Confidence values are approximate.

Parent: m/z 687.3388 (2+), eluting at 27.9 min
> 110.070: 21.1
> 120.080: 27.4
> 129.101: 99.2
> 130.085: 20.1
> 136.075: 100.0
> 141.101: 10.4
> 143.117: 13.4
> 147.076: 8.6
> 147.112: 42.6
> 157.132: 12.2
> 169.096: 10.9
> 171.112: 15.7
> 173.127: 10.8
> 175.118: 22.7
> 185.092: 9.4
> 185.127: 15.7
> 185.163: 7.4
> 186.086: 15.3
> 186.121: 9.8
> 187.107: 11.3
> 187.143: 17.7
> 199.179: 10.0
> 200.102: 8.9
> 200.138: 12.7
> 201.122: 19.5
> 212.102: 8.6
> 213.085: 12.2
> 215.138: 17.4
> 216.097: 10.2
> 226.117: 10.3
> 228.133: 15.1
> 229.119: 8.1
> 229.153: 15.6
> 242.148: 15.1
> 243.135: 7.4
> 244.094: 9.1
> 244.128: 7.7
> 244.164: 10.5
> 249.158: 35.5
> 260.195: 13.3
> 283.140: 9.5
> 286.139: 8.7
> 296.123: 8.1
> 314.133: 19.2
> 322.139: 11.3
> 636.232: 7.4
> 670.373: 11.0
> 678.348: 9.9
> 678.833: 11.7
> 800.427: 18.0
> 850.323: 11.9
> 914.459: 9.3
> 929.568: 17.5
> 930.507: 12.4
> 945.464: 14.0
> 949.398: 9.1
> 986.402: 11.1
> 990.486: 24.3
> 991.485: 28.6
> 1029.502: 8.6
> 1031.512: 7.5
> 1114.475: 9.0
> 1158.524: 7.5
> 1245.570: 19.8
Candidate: KSEDNPWEQLK (0.99)
Mods: none | Molecular formula: C60H92N16O21 | Precursor mass error: +0.5 ppm | Matched intensity: 23% | Bond coverage: 7 of 10 | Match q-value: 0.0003 | Precursor neutral mass: 1372.663 Da | Order taken from the database: P6-Q9
Fragment annotation:
y1-18: 129.101
y1: 147.112
y1-17: 130.085
y10: 1245.570
y6: 800.427
y2: 260.195
y7: 914.459
b9: 1114.475
y8: 1029.502
y9: 1158.524

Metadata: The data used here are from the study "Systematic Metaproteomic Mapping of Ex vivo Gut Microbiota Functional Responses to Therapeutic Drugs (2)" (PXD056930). Experimental condition: organism: human gut metagenome; material: feces (ex vivo cultured gut microbiota). Digestion: trypsin. Instrument used: Orbitrap Exploris 480. Fragmentation used: HCD.